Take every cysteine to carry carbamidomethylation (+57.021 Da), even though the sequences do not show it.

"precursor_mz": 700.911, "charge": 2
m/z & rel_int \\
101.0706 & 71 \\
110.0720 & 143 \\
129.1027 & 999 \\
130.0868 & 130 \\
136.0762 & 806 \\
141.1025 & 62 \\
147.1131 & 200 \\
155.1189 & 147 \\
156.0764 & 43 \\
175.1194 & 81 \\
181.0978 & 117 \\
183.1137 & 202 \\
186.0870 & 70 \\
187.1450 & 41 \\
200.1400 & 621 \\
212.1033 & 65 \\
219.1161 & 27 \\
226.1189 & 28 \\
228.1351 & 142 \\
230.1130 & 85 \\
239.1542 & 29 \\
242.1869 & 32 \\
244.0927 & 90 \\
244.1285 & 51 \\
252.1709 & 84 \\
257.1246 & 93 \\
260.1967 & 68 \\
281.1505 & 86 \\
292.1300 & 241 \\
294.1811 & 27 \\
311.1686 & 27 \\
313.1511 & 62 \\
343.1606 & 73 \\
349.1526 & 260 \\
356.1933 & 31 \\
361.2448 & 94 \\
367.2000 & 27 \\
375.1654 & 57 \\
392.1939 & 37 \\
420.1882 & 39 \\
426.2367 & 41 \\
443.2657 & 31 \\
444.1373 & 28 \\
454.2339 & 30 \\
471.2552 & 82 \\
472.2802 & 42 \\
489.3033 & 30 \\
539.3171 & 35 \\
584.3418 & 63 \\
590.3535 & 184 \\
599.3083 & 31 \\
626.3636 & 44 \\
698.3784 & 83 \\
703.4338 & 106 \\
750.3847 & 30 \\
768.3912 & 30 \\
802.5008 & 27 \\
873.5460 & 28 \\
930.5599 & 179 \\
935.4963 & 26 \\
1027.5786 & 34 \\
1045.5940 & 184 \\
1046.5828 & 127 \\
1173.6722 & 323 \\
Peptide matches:
#1 NLKDGAVLTQTIK, probability 99%
Mods: none
Elemental formula: C61H109N17O20
Theoretical neutral mass: 1399.8035 Da
Share of listed intensity explained: 52%
Neutral mass: 1399.807 Da
Order taken from the database: N1-L2
Peak annotations: 101.07: immonium Q, 129.10: y1-H2O, 130.09: y1-NH3, 147.11: y1, 200.14: a2, 228.14: b2, 242.19: y2-H2O, 244.09: internal DGA, 260.20: y2, 343.16: internal DGAV, 361.24: y3, 454.23: b4-NH3, 471.26: b4, 472.28: y4-NH3, 489.30: y4, 590.35: y5, 599.31: b6, 698.38: b7, 703.43: y6, 802.50: y7, 873.55: y8, 930.56: y9, 1027.58: y10-H2O, 1045.59: y10, 1173.67: y11

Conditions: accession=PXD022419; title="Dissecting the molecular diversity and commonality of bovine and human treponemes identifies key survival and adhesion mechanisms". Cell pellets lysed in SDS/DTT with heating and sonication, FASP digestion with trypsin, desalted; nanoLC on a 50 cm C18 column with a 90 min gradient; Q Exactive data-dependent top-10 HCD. Experimental condition: material: cell pellet. The digesting enzyme was trypsin. Instrument: Q Exactive.